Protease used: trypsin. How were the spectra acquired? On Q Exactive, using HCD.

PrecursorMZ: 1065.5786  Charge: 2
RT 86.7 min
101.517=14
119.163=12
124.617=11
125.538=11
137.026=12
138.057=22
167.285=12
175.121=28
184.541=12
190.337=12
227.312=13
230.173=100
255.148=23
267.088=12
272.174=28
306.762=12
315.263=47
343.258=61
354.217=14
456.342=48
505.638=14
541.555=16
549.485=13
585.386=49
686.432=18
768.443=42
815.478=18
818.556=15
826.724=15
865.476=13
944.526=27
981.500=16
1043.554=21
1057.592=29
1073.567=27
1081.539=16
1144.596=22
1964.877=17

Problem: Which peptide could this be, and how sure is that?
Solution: {"[TMT6plex]-LLETEEEAAFPLGGATPR": "high, 99%"}

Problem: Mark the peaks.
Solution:
* 175.12 = y1
* 230.17 = intact tag
* 255.15 = y2-NH3
* 272.17 = y2
* 315.26 = a1
* 343.26 = b1
* 456.34 = b2
* 585.39 = b3
* 686.43 = b4
* 768.44 = y8
* 815.48 = b5
* 944.53 = b6
* 1057.59 = y11
* 1073.57 = b7
* 1144.60 = b8

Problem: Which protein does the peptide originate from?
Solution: Amine oxidase [copper-containing] 3 (Aoc3, O70423, Mus musculus), residues 568 to 585.

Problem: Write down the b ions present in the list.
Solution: b1, b2, b3, b4, b5, b6, b7 and b8.